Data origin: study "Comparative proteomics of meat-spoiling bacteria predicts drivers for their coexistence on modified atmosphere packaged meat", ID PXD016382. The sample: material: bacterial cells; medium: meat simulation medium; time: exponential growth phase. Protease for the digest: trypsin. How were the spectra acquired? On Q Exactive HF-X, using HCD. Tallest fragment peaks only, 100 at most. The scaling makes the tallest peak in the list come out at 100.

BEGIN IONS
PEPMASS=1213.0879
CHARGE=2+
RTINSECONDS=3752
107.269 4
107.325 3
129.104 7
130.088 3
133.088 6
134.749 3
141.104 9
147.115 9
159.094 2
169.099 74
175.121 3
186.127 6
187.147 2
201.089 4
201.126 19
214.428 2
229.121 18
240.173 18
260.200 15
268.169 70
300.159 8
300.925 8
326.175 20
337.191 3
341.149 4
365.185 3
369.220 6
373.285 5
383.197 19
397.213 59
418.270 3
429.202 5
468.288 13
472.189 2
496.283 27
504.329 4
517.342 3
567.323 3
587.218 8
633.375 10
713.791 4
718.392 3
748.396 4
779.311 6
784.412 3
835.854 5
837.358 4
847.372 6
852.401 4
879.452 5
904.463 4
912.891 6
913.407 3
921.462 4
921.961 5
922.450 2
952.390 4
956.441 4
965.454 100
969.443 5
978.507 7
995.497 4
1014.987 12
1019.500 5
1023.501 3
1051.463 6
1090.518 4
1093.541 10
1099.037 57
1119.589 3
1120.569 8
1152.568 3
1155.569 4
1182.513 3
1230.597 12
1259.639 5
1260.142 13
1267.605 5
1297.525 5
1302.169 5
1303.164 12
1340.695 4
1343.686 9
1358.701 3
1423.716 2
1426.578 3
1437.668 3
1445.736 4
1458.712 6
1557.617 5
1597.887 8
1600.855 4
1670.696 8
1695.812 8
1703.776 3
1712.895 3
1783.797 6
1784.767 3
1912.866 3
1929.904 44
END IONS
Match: DIPAVPENMDLHDVMDEMIIK [very strong]
Mods: none
Formula: C104H169N25O35S3
Calculated mass: 2424.1375 Da
Mass error: +9.8 ppm
Cleavages seen: 17 of 20
Marked peaks: 147.115 y1 | 260.200 y2 | 373.285 y3 | 504.329 y4 | 633.375 y5 | 748.396 y6 | 978.507 y8 | 1093.541 y9 | 1230.597 y10 | 1343.686 y11 | 1458.712 y12 | 852.401 y14^2+ | 1929.904 y16 | 965.454 y16^2+ | 1014.987 y17^2+ | 1099.037 y19^2+ | 1155.569 y20^2+ | 229.121 b2 | 326.175 b3 | 397.213 b4 | 496.283 b5 | 129.104 y1-18 | 130.088 y1-17 | 1912.866 y16-17 | 956.441 y16-18^2+ | 1090.518 y19-17^2+ | 201.126 a2 | 369.220 a4 | 468.288 a5 | 141.104 int(PA-28) | 169.099 int(PA) | 268.169 int(PAV) | 341.149 int(PEN) | 472.189 int(PENM) | 587.218 int(PENMD)